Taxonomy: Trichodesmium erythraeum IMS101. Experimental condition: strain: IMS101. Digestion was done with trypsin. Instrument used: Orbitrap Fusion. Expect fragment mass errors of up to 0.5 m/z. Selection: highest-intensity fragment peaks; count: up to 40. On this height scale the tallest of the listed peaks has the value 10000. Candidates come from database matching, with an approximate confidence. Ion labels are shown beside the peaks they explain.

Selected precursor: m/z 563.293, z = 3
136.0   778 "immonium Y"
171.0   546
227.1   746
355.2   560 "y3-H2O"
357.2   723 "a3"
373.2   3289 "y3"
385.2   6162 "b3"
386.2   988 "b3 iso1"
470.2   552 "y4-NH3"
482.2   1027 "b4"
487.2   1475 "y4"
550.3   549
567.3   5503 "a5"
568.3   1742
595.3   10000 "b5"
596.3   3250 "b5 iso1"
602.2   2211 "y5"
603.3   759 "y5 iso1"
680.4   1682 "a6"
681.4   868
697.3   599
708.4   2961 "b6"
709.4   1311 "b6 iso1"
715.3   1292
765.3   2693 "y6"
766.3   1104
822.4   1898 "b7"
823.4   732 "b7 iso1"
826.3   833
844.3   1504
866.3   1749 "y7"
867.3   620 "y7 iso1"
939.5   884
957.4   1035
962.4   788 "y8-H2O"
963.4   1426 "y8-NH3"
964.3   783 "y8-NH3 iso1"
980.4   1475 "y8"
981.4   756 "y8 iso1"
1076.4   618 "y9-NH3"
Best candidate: REVPILNTYDNPEK (prob. 99%)
Mods: none; Calculated monoisotopic mass: 1686.8577 Da; Share of listed intensity explained: 83%; Bond coverage: 9 of 13; Organism: Trichodesmium erythraeum; Observed mass: 1686.857 Da; Residues whose order the peaks leave open: R1-V3, P12-K14